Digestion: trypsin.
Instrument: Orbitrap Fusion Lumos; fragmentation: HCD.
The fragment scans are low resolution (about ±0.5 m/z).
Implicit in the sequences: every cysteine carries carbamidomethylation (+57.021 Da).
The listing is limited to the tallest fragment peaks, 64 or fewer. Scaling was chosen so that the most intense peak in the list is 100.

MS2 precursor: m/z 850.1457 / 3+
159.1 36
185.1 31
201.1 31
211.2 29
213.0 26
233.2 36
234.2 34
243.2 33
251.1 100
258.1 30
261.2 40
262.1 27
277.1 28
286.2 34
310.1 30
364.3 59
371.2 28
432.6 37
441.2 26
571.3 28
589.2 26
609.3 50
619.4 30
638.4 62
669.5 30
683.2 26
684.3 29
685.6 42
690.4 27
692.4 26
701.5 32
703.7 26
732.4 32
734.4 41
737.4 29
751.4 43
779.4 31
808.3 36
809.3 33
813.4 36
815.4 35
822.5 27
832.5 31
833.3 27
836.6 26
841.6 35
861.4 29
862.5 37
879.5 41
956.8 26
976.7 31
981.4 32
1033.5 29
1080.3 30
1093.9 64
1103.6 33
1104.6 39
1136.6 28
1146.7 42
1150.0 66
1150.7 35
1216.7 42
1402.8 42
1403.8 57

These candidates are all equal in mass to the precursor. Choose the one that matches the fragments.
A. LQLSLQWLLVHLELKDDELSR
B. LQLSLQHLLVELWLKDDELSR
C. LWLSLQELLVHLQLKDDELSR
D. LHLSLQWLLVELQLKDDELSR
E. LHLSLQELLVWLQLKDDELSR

E, which is LHLSLQELLVWLQLKDDELSR. How many b and y ions match? 8 for A, 8 for B, 7 for C, 13 for D and 16 for E.

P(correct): 99%
Assignments: 159.1 [imm W], 233.2 [b2-H2O], 251.1 [b2], 364.3 [b3], 619.4 [y5], 692.4 [b6], 734.4 [y6], 751.4 [y12++], 808.3 [y13++], 862.5 [y7], 956.8 [b16-H2O++], 1103.6 [y9], 1146.7 [b10], 1150.0 [y19++], 1216.7 [y10], 1402.8 [y11]